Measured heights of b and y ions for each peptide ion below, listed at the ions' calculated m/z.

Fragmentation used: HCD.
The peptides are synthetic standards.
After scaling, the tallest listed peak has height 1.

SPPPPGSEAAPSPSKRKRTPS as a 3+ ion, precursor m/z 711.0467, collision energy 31
'974.024','1.00' [y19²⁺]
'925.498','0.58' [y18²⁺]
'876.971','0.34' [y17²⁺]
'185.092','0.25' [b2]
'282.145','0.12' [b3]
'828.445','0.04' [y16²⁺]
'691.897','0.03' [y13²⁺]
'799.934','0.03' [y15²⁺]
'965.019','0.03' [b19²⁺]
'620.860','0.02' [y11²⁺]
'379.198','0.01' [b4]
'656.378','0.01' [y12²⁺]

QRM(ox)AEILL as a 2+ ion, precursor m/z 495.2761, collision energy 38
'632.282','1.00' [b5]
'745.366','0.39' [b6]
'132.102','0.16' [y1]
'245.186','0.15' [y2]
'316.645','0.10' [b5²⁺]
'503.239','0.06' [b4]
'858.450','0.04' [b7]
'252.123','0.03' [b4²⁺]
'285.167','0.03' [b2]
'432.202','0.02' [b3]

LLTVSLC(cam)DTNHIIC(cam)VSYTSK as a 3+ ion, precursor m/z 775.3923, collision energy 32
'949.443','1.00' [y16²⁺]
'1049.501','0.64' [y18²⁺]
'227.175','0.59' [b2]
'849.385','0.33' [y14²⁺]
'957.471','0.32' [y8]
'998.977','0.32' [y17²⁺]
'585.288','0.30' [y5]
'844.387','0.29' [y7]
'328.223','0.27' [b3]
'335.193','0.24' [y3]
'905.927','0.23' [y15²⁺]
'234.145','0.22' [y2]
'769.369','0.17' [y13²⁺]
'1070.555','0.16' [y9]
'498.256','0.14' [y4]
'147.113','0.10' [y1]
'1207.614','0.10' [y10]
'684.356','0.08' [y6]
'1254.615','0.07' [b11]
'604.311','0.06' [y10²⁺]
'1106.043','0.06' [y19²⁺]
'711.856','0.05' [y12²⁺]
'1321.657','0.05' [y11]
'661.332','0.04' [y11²⁺]
'1422.705','0.03' [y12]
'1537.732','0.02' [y13]
'514.324','0.01' [b5]

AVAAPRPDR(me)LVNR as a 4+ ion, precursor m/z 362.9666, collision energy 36
'426.918','1.00' [y11³⁺]
'442.259','0.98' [y7²⁺]
'336.219','0.67' [y5²⁺]
'175.119','0.61' [y1]
'171.113','0.44' [b2]
'388.230','0.32' [y3]
'501.314','0.31' [y4]
'379.560','0.28' [y9³⁺]
'403.239','0.18' [y10³⁺]
'289.162','0.17' [y2]
'459.941','0.12' [y12³⁺]
'389.714','0.10' [b8²⁺]
'347.209','0.03' [y8³⁺]
'531.314','0.03' [b10²⁺]
'568.836','0.03' [y9²⁺]

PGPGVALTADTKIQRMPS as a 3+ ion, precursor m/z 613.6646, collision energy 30
'716.385','1.00' [y13²⁺]
'871.467','0.98' [y17²⁺]
'480.768','0.89' [y8²⁺]
'155.081','0.80' [b2]
'731.387','0.68' [y6]
'842.956','0.61' [y16²⁺]
'203.103','0.54' [y2]
'618.303','0.50' [y5]
'794.430','0.50' [y15²⁺]
'408.224','0.41' [b5]
'680.866','0.39' [y12²⁺]
'624.324','0.38' [y11²⁺]
'879.457','0.30' [b10]
'765.919','0.25' [y14²⁺]
'309.156','0.21' [b4]
'479.261','0.21' [b6]
'430.245','0.18' [y7²⁺]
'592.345','0.18' [b7]
'490.244','0.16' [y4]
'960.530','0.16' [y8]
'1247.641','0.14' [y11]
'859.482','0.12' [y7]
'573.800','0.11' [y10²⁺]
'818.946','0.11' [b16²⁺]
'1075.556','0.11' [y9]
'538.282','0.09' [y9²⁺]
'1146.594','0.09' [y10]
'693.393','0.07' [b8]
'106.050','0.05' [y1]
'252.134','0.05' [b3]
'334.143','0.05' [y3]
'366.197','0.05' [y6²⁺]
'611.346','0.05' [b13²⁺]
'764.430','0.05' [b9]
'675.375','0.04' [b14²⁺]
'753.425','0.04' [b15²⁺]
'980.505','0.04' [b11]
'1108.600','0.04' [b12]
'1360.725','0.04' [y12]
'1431.762','0.04' [y13]